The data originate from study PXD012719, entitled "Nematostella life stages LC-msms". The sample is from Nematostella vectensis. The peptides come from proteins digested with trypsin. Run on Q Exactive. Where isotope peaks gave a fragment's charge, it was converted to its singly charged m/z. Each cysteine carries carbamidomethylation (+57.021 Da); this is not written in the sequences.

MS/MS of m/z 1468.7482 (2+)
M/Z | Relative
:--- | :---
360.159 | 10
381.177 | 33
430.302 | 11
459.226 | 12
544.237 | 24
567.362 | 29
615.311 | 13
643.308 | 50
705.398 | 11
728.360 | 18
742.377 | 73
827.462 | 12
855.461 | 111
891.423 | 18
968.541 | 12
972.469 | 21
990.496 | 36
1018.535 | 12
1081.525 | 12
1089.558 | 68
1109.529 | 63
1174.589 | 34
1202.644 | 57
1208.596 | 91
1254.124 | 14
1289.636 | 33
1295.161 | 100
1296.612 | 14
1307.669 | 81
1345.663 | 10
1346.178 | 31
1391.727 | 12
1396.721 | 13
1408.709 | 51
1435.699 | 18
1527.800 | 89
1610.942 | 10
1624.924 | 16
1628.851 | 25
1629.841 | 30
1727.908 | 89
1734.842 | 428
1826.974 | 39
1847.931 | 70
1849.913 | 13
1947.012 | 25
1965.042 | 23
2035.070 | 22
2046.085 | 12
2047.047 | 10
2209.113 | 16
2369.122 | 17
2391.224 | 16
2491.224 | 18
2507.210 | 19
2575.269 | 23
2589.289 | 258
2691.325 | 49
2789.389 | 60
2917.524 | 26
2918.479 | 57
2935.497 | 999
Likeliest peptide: YALPPGEYVVIPTTFNPNEEGNFVLR
P(correct): 0.90
Alternative assignments: none in contention
Modifications: none | Calculated mass: 2935.4756 Da | Intensity explained: 35% | Bond coverage: 9 of 25 | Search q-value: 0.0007 | From protein: Uncharacterized protein (NEMVEDRAFT_v1g243450, A7S7W7) | Protein's organism: Nematostella vectensis
What each peak is: 381.177 = int. PPGE | 544.237 = int. PPGEY | 643.308 = int. PPGEYV | 705.398 = y6 | 728.360 = b7 | 891.423 = b8 | 972.469 = b9-H2O | 990.496 = b9 | 1089.558 = b10 | 1174.589 = y10 | 1202.644 = b11 | 1295.161 = y23(2+) | 1435.699 = y12 | 1734.842 = y15 | 1847.931 = y16 | 1947.012 = y17 | 2046.085 = y18 | 2209.113 = y19 | 2589.289 = y23